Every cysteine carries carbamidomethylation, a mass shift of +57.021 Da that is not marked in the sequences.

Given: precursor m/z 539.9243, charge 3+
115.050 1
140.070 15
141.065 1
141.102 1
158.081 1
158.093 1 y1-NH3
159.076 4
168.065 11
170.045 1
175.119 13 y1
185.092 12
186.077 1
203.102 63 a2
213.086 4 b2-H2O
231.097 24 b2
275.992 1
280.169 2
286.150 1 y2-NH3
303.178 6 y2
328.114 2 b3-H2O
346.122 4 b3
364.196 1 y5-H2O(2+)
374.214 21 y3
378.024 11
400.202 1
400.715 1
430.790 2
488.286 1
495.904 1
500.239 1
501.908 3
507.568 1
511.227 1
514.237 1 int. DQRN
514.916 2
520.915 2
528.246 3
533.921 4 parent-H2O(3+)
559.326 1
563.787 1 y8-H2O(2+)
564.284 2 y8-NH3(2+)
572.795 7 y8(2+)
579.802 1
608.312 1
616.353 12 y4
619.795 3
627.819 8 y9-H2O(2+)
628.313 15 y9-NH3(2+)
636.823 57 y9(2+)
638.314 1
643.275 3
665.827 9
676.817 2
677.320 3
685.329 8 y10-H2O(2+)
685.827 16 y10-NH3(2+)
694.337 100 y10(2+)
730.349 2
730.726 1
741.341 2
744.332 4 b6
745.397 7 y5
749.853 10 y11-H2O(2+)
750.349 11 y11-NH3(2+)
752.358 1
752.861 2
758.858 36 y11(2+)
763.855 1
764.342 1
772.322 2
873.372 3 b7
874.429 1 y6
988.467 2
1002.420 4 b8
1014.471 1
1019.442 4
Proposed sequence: TEDQRNEEK(gg)AQR
How sure: near certain
Other contenders: -
Modifications: a diglycine remnant of ubiquitin on K9
Elemental formula: C62H104N24O27
Theoretical neutral mass: 1616.7503 Da
Mass error: +0.5 ppm
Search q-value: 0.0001
Residues whose order the peaks leave open: R5-N6

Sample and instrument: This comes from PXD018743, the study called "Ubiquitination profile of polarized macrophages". The analysed material came from Mus musculus. Sample details: material: macrophages; treatment: interleukin-4; extract: K-ε-GG ubiquitin remnant peptide enrichment. enzyme=trypsin. Tandem mass spectra were obtained on Q Exactive by means of HCD fragmentation.